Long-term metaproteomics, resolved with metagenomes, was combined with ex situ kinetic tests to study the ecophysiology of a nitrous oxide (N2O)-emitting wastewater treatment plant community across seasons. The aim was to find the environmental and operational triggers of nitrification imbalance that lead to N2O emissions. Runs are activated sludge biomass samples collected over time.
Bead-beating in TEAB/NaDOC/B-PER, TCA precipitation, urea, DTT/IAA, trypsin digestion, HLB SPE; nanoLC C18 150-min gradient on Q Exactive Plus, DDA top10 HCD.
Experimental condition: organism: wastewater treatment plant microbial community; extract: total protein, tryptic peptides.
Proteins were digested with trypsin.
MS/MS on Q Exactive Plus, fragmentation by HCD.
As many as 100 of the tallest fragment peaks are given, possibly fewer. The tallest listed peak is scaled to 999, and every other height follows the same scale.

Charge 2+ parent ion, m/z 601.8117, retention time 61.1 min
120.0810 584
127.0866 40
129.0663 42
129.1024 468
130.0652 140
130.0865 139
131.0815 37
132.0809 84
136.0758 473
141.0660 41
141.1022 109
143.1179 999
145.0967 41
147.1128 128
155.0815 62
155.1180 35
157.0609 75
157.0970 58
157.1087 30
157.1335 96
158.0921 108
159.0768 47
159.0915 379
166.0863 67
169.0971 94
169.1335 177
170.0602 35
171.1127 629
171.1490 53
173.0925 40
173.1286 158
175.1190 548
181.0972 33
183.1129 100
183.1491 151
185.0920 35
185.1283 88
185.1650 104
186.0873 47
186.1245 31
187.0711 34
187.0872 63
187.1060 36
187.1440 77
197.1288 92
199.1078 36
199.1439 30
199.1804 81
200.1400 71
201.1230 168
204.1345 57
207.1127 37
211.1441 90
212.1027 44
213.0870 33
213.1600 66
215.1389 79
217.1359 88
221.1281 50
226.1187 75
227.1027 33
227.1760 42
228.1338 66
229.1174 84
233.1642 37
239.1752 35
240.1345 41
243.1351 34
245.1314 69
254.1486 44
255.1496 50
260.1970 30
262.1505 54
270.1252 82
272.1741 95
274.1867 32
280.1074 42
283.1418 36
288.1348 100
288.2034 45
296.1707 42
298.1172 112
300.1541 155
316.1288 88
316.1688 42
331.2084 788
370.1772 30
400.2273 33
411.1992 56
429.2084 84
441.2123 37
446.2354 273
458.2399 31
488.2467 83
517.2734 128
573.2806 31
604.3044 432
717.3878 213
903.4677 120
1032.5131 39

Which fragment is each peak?
int GV-CO: 129.10
int SA-CO: 131.08
int SA-H2O: 141.07
a2: 143.12
int GV: 157.10
y1-H2O: 157.11
y1-NH3: 158.09
int SA: 159.08
Imm-W: 159.09
b2: 171.11
int LS-CO: 173.13
y1: 175.12
int LS-H2O: 183.11
int AN(+0.98): 187.07
int LS: 201.12
int VE: 229.12
y2: 274.19
int EW-CO: 288.13
int EW-H2O: 298.12
b3: 300.15
int EW: 316.13
y3: 331.21
y4-NH3: 429.21
y4: 446.24
int WLSA: 458.24
y5: 517.27
y6: 604.30
y7: 717.39
y8: 903.47
y9: 1032.51

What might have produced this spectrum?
{"AVEWLSAN(+0.98)GVR": "confident"}

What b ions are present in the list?
b2 and b3.

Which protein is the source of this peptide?
VOC family protein (E4Q23_19930, A0ABX1U472, Candidatus Accumulibacter), residues 95 to 105 (shared; other genes: 1).